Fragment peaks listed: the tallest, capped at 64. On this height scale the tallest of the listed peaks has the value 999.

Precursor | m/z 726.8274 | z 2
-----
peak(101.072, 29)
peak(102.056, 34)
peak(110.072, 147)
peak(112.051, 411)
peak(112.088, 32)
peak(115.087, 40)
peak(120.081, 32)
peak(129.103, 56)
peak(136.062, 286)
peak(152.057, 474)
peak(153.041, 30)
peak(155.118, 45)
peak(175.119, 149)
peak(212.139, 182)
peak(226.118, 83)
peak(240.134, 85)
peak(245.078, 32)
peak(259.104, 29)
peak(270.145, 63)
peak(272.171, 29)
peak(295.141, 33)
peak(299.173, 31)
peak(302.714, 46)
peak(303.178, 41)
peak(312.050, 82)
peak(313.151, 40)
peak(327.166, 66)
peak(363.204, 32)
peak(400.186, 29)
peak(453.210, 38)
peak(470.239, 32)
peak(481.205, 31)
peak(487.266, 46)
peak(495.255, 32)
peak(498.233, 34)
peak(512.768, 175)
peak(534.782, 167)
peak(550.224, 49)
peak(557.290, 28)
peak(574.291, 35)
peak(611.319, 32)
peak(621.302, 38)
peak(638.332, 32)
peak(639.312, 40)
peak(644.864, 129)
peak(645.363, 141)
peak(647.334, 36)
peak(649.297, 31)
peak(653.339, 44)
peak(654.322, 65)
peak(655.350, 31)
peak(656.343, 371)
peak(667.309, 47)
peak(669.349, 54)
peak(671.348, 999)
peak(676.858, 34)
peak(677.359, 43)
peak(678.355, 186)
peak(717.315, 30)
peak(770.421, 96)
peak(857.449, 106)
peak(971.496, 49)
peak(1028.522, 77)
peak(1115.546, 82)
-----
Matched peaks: 671.348 -> y7+; 175.119 -> y1+; 857.449 -> y9+; 770.421 -> y8+; 240.134 -> b3-H3PO4+; 226.118 -> internal GPA; 1115.546 -> y12+; 1028.522 -> y11+; 327.166 -> b4-H3PO4+; 654.322 -> y7-NH3+; 971.496 -> y10+; 487.266 -> y5+; 653.339 -> y7-H2O+; 313.151 -> internal SGPA; 574.291 -> y6+; 498.233 -> b6-H3PO4+; 470.239 -> y5-NH3+; 112.088 -> imm(R-NH3); 259.104 -> internal SGN
Putative IDs:
1. GS(ph)ISGNSVPSGPASR (0.70)
2. GSIS(ph)GNSVPSGPASR (0.25)

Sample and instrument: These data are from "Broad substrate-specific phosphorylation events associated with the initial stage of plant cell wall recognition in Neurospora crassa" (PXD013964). Sample origin: Neurospora crassa. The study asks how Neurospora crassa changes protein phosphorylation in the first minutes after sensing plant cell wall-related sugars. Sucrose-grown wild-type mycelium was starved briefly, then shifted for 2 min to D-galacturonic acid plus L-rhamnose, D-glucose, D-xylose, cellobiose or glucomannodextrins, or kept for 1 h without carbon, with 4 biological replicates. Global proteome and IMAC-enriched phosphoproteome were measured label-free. Experimental condition: strain: FGSC 2489; genotype: wild type; medium: Vogel's salts, pre-grown on 2% sucrose; treatment: D-xylose; dose: 2 mM; time: 2 minute; extract: IMAC phosphopeptide enrichment. Analysis was carried out on Q Exactive.